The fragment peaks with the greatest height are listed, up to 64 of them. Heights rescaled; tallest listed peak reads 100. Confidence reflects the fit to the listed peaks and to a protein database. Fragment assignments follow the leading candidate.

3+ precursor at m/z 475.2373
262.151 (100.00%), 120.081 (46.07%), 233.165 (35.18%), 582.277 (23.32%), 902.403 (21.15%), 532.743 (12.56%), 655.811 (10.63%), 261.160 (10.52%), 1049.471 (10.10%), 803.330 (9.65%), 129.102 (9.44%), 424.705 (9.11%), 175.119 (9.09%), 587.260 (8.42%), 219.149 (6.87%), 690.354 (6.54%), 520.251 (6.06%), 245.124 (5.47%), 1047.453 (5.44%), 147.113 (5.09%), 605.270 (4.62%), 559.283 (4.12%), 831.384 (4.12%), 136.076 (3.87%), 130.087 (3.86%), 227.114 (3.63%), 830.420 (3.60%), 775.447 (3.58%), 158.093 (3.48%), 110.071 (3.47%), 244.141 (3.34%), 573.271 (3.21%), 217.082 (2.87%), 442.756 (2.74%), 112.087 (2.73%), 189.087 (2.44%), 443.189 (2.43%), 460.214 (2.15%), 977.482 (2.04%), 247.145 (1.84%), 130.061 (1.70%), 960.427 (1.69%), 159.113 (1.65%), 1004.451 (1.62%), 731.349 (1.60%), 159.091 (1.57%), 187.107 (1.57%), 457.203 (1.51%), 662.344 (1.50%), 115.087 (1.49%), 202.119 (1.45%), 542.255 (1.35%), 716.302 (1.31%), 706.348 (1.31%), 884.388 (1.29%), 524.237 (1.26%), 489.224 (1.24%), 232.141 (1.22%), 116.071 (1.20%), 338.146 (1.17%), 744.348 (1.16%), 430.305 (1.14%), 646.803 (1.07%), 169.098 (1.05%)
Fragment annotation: {"y1": 175.119, "y2": 262.151, "y5": 605.270, "y7 2+": 424.705, "y8 2+": 489.224, "y9 2+": 532.743, "y10 2+": 582.277, "y11 2+": 655.811, "b2": 261.160, "y1-NH3": 158.093, "y2-H2O": 244.141, "y2-NH3": 245.124, "y4-NH3": 457.203, "y5-H2O": 587.260, "y6-NH3": 744.348, "y7-NH3": 831.384, "y8-NH3": 960.427, "y9-NH3": 1047.453, "y11-H2O 2+": 646.803, "b10-NH3 2+": 573.271, "a2": 233.165, "internal-VS-CO": 159.113, "internal-VS-H2O": 169.098, "internal-VS": 187.107, "internal-SE-CO": 189.087, "internal-SE": 217.082, "internal-FV-CO": 219.149, "internal-FV": 247.145, "internal-SESR": 460.214, "imm R-NH3": 112.087, "imm F": 120.081}
Interpretation: LFVSESRMPDSR - almost certain
Mods: none; Calculated monoisotopic mass: 1422.6925 Da; Precursor mass error: -1.7 ppm; Matched intensity: 72%; Order not shown by the fragments: S6-R7, M8-D10

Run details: Sample details: run type: standard. Ions fragmented via HCD. The sample consists of synthetic peptides.